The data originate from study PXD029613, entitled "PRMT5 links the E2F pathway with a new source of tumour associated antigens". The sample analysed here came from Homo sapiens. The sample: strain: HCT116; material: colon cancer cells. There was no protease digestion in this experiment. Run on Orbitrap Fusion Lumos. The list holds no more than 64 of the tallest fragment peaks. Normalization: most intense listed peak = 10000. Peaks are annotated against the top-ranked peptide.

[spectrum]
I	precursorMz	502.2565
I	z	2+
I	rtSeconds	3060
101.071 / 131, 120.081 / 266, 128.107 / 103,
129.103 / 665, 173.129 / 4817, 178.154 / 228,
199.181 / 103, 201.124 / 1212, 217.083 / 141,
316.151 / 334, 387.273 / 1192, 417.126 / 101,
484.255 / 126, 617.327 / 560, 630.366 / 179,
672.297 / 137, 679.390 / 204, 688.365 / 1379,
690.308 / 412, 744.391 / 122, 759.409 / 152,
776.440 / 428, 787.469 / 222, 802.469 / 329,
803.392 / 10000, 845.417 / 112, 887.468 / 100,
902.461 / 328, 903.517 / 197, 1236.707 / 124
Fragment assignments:
173.129  a2+
201.124  b2+
316.151  b3+
387.273  y3+
417.126  int. DADD
617.327  y5+
688.365  y6+
803.392  y7+
902.461  y8+
Sequences that fit:
1. TVDADDVRL [99%]
Calculated monoisotopic mass: 1002.4982 Da
Error: +0.3 ppm
Intensity explained: 82%
Bond coverage: 5 of 8
Observed mass: 1002.498 Da